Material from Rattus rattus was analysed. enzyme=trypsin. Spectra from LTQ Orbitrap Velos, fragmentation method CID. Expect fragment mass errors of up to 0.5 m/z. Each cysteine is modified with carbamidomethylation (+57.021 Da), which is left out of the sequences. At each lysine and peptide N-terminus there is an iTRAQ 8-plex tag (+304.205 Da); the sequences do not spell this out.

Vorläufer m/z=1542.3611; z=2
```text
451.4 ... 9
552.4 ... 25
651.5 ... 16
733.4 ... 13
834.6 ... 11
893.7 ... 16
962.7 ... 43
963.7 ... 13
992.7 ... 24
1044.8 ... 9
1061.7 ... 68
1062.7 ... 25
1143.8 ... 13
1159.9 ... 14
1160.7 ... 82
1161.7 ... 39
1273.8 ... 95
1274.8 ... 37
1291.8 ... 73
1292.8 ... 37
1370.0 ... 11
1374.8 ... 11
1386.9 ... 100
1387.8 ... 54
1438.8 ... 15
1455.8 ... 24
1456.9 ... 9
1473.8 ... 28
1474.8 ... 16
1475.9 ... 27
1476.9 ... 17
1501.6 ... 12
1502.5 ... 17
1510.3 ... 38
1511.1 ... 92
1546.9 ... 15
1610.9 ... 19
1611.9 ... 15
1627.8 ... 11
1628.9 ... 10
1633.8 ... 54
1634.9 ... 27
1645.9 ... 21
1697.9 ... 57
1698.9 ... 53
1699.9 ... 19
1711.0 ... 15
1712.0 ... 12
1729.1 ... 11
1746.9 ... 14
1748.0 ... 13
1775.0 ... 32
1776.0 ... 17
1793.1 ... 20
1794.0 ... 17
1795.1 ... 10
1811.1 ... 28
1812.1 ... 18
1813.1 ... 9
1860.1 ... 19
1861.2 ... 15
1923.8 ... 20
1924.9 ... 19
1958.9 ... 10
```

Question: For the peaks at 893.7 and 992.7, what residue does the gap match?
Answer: They sit 99.0 apart, and that matches valine (V) (residue mass 99.1).

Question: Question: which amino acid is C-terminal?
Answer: K = lysine.

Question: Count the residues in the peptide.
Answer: A total of 23 residues.

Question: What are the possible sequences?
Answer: LNSNTQVVLLSATM(ox)PSDVLEVTK
Match confidence: 99%

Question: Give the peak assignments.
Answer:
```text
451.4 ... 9 y1
552.4 ... 25 y2
651.5 ... 16 y3
733.4 ... 13 b4
834.6 ... 11 b5
893.7 ... 16 y5
962.7 ... 43 y15^2 or b6
963.7 ... 13 unassigned
992.7 ... 24 y6
1044.8 ... 9 unassigned
1061.7 ... 68 b7 or y17^2
1062.7 ... 25 unassigned
1143.8 ... 13 b8-17
1159.9 ... 14 unassigned
1160.7 ... 82 b8
1161.7 ... 39 b8 isotope
1273.8 ... 95 b9
1274.8 ... 37 b9 isotope
1291.8 ... 73 y9
1292.8 ... 37 y9 isotope
1370.0 ... 11 unassigned
1374.8 ... 11 unassigned
1386.9 ... 100 b10
1387.8 ... 54 b10 isotope
1438.8 ... 15 y10
1455.8 ... 24 b11-18
1456.9 ... 9 unassigned
1473.8 ... 28 b11
1474.8 ... 16 b11 isotope
1475.9 ... 27 unassigned
1476.9 ... 17 unassigned
1501.6 ... 12 unassigned
1502.5 ... 17 unassigned
1510.3 ... 38 unassigned
1511.1 ... 92 unassigned
1546.9 ... 15 unassigned
1610.9 ... 19 y12
1611.9 ... 15 y12 isotope
1627.8 ... 11 unassigned
1628.9 ... 10 unassigned
1633.8 ... 54 unassigned
1634.9 ... 27 unassigned
1645.9 ... 21 b13
1697.9 ... 57 y13
1698.9 ... 53 y13 isotope
1699.9 ... 19 unassigned
1711.0 ... 15 unassigned
1712.0 ... 12 unassigned
1729.1 ... 11 unassigned
1746.9 ... 14 unassigned
1748.0 ... 13 unassigned
1775.0 ... 32 b14-18
1776.0 ... 17 b14-18 isotope
1793.1 ... 20 b14
1794.0 ... 17 b14 isotope
1795.1 ... 10 unassigned
1811.1 ... 28 y14
1812.1 ... 18 y14 isotope
1813.1 ... 9 unassigned
1860.1 ... 19 unassigned
1861.2 ... 15 unassigned
1923.8 ... 20 unassigned
1924.9 ... 19 unassigned
1958.9 ... 10 unassigned
```

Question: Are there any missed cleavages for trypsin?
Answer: None present.